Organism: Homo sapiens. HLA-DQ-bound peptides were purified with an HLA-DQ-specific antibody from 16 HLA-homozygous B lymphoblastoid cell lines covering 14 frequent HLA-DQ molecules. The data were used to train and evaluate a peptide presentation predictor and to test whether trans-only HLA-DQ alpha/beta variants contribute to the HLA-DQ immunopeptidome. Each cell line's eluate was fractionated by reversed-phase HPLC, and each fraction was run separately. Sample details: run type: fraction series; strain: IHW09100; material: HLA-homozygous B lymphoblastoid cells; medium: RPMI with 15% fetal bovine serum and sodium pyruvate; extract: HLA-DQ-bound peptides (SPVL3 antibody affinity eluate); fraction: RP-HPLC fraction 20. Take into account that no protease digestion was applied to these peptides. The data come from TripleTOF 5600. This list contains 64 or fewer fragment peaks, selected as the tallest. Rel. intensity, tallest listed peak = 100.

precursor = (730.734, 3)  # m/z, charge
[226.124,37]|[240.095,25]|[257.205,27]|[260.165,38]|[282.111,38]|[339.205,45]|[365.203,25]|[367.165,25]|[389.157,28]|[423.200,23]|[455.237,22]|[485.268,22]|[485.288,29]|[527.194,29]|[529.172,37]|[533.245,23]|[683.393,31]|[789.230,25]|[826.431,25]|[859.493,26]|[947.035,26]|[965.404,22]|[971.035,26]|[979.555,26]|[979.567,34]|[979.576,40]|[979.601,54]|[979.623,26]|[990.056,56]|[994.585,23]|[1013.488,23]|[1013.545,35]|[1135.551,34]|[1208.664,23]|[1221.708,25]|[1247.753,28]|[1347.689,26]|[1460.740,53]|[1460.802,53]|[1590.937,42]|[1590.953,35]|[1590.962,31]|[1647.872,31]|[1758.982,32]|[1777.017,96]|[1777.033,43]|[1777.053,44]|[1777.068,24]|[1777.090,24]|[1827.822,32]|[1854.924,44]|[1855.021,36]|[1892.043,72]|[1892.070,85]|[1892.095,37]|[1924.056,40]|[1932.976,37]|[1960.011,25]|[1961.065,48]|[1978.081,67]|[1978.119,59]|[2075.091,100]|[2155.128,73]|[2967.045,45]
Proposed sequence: NPSDGELIRTQPQRLPQLQ 90%
Modifications: none | Elemental formula: C93H156N30O31 | Bond coverage: 8 of 18 | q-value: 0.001
Assigned peaks:
[226.124,37] (none)|[240.095,25] (none)|[257.205,27] (none)|[260.165,38] (y2)|[282.111,38] (b3-NH3)|[339.205,45] (internal LPQ)|[365.203,25] (none)|[367.165,25] (none)|[389.157,28] (none)|[423.200,23] (none)|[455.237,22] (none)|[485.268,22] (y4)|[485.288,29] (none)|[527.194,29] (none)|[529.172,37] (none)|[533.245,23] (none)|[683.393,31] (none)|[789.230,25] (none)|[826.431,25] (none)|[859.493,26] (none)|[947.035,26] (none)|[965.404,22] (none)|[971.035,26] (none)|[979.555,26] (none)|[979.567,34] (y8)|[979.576,40] (none)|[979.601,54] (none)|[979.623,26] (none)|[990.056,56] (y17²⁺)|[994.585,23] (none)|[1013.488,23] (none)|[1013.545,35] (b18-H2O²⁺)|[1135.551,34] (none)|[1208.664,23] (y10)|[1221.708,25] (none)|[1247.753,28] (none)|[1347.689,26] (none)|[1460.740,53] (none)|[1460.802,53] (y12-NH3)|[1590.937,42] (y13)|[1590.953,35] (none)|[1590.962,31] (none)|[1647.872,31] (none)|[1758.982,32] (y15-H2O)|[1777.017,96] (y15)|[1777.033,43] (none)|[1777.053,44] (none)|[1777.068,24] (none)|[1777.090,24] (none)|[1827.822,32] (none)|[1854.924,44] (none)|[1855.021,36] (none)|[1892.043,72] (y16)|[1892.070,85] (none)|[1892.095,37] (none)|[1924.056,40] (none)|[1932.976,37] (none)|[1960.011,25] (none)|[1961.065,48] (y17-H2O)|[1978.081,67] (none)|[1978.119,59] (none)|[2075.091,100] (none)|[2155.128,73] (none)|[2967.045,45] (none)